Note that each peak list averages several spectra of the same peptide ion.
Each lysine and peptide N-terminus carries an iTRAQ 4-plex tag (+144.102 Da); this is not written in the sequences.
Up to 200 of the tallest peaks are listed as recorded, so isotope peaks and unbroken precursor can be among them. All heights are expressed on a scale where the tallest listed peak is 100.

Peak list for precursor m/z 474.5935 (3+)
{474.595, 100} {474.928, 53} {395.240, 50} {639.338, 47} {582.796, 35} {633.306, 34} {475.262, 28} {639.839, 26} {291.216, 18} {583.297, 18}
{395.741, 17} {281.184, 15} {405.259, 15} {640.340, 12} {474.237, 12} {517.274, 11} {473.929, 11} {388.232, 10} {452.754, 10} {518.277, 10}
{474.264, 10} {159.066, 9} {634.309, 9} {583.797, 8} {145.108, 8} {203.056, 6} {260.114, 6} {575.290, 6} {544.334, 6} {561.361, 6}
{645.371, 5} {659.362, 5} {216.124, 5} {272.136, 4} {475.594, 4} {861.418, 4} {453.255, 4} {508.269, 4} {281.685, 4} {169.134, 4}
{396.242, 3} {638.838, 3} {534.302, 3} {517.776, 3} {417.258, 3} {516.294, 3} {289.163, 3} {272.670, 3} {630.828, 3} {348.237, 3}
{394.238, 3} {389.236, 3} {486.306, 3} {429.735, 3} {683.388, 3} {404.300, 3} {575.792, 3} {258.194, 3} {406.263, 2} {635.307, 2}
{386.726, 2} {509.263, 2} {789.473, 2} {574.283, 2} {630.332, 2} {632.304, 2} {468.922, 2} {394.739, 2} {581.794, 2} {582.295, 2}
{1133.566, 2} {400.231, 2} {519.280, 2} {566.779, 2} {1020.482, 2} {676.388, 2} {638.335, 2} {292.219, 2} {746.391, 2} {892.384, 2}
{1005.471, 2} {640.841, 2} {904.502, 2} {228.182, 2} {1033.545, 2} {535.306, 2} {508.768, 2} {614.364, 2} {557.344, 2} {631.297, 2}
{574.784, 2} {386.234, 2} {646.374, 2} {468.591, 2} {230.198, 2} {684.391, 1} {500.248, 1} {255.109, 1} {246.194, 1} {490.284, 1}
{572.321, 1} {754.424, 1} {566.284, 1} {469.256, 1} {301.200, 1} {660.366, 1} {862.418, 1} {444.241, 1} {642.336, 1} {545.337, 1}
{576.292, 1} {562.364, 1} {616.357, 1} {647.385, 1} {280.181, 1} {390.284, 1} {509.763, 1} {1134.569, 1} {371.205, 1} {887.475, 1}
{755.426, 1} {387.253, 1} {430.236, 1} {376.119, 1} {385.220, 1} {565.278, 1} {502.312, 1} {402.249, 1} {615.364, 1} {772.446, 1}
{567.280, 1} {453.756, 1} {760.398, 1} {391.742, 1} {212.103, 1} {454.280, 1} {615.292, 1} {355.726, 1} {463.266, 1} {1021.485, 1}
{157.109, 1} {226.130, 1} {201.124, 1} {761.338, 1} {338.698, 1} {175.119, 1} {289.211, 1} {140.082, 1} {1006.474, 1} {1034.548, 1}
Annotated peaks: y1 +K 291.216 | y2 +N 405.259 | y3 +R 561.361 | y3++ 281.184 | y4 +D 676.388 | y4++ 338.698 | y5 +L 789.473 | y5++ 395.240 | y6 +D 904.502 | y6++ 452.754 | y7 +E 1033.545 | y7++ 517.274 | y8++ +M 582.796 | b1 +L 258.194 | b4 +MED 633.306 | b5 +L 746.391 | b6 +D 861.418 | b7++ +R 509.263 | b8++ +N 566.284 | y2-H2O 387.253 | y2-NH3 388.232 | y3-NH3 544.334 | y3-NH3++ 272.670 | y4-NH3 659.362 | y5-NH3 772.446 | y5-H2O++ 386.234 | y5-NH3++ 386.726 | y6-NH3 887.475 | y6-NH3++ 444.241 | y7-H2O++ 508.269 | y8-NH3++ 574.283 | b4-H2O 615.292 | a1 230.198 | a3 490.284 | precursor-H2O+++ 468.591 | precursor-NH3+++ 468.922 | precursor+++ 474.595 | internal DR 272.136 | internal MED 376.119 | internal LDR 385.220 | internal DLDR 500.248 | cleaved tag 145.108 | y3++ M+1 281.685 | y1 M+1 292.219 | y2-NH3 M+1 389.236 | y5++ M+1 395.741 | y5++ M+2 396.242 | y2 M+1 406.263 | y6++ M+1 453.255 | y6++ M+2 453.756 | precursor-NH3+++ M+1 469.256 | precursor+++ M+1 474.928 | precursor+++ M+2 475.262 | precursor+++ M+3 475.594 | y7-H2O++ M+1 508.768 | b7++ M+1 509.763 | y7++ M+1 517.776 | y3-NH3 M+1 545.337 | y3 M+1 562.364 | y8-NH3++ M+1 574.784 | y8++ M+1 583.297 | y8++ M+2 583.797 | b4 M+1 634.309 | b4 M+2 635.307 | y4-NH3 M+1 660.366 | b6 M+1 862.418 | y7 M+1 1034.548
Best match: LMEDLDRNK
Assignment confidence: very high
Next best: n/a
Calculated monoisotopic mass: 1420.7588 Da
Matched intensity: 66%
Bonds covered: 8 of 8
Order taken from the database: none

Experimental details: The sample analysed here came from Plasmodium falciparum. Dissociation method: HCD.